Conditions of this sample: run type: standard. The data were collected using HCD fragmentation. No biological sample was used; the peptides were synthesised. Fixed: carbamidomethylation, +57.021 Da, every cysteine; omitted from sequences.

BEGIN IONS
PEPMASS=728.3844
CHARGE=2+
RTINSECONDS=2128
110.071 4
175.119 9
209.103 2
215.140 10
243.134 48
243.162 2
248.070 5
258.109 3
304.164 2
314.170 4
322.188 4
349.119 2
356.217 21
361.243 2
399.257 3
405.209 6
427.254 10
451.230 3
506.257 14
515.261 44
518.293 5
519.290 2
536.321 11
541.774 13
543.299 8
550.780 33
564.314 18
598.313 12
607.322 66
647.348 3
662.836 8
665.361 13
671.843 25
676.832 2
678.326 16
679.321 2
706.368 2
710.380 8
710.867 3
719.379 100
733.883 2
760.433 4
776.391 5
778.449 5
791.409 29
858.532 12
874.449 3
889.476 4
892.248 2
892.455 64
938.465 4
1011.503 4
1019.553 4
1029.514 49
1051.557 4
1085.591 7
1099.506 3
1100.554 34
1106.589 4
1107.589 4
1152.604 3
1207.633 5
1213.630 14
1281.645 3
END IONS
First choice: IEIAHTLCLTER (99%)
Molecular formula: C62H106N18O20S; Calculated mass: 1454.7551 Da; Mass error: -0.6 ppm; Matched intensity: 88%; Backbone bonds with an ion: 11 of 11; Measured neutral mass: 1454.754 Da
Identified fragments: parent-18^2+ (719.379) | y10^2+ (607.322) | y7 (892.455) | y8 (1029.514) | b2 (243.134) | y8^2+ (515.261) | y9 (1100.554) | y9^2+ (550.780) | y6 (791.409) | y11^2+ (671.843) | b3 (356.217) | b5 (564.314) | y5 (678.326) | y8-18^2+ (506.257) | y10 (1213.630) | b6 (665.361) | y9-18^2+ (541.774) | y10-18^2+ (598.313) | a5 (536.321) | a2 (215.140) | b4 (427.254) | y1 (175.119) | y11-18^2+ (662.836) | y3 (405.209) | b7 (778.449) | y4 (518.293) | imm H (110.071) | int. IAH (322.188) | b7-18 (760.433) | y8-18 (1011.503) | int. EIA (314.170) | b9 (1051.557) | b11 (1281.645) | b6-18 (647.348) | y7-18 (874.449) | b10 (1152.604) | int. EIAH (451.230) | a4 (399.257) | int. AH (209.103) | y2 (304.164)